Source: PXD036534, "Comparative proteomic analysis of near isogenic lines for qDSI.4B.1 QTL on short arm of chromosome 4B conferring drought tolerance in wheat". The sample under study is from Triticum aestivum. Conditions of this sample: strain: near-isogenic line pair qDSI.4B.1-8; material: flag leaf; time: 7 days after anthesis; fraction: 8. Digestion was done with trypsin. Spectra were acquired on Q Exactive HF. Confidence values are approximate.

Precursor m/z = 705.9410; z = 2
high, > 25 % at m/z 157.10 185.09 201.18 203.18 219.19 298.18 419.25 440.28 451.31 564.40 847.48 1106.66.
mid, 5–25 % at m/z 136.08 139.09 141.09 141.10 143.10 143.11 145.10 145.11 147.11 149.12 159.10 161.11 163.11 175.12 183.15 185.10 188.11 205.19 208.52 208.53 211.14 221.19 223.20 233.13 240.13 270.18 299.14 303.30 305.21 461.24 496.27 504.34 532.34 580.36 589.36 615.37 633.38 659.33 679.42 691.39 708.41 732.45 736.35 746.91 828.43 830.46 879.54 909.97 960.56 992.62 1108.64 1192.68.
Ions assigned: 419.25 b1; 451.31 y1; 847.48 b5; 564.40 y2; 440.28 y5^2+; 532.34 b2; 633.38 b3; 305.21 whole tag; 960.56 b6; 879.54 y5; 679.42 y3; 504.34 a2; 615.37 b3-18; 992.62 y6; 830.46 b5-17; 732.45 b4
Candidates: {"(itraq8)-NLTVDIK(itraq8)": "near certain"}
Chemical formula: C49[13C]14H111N15[15N]2O18
Theoretical neutral mass: 1409.8703 Da
Precursor mass error: -2.0 ppm
Explained intensity: 28%
Backbone bonds with an ion: 6 of 6
Observed mass: 1409.867 Da
Residues the ladder does not order: none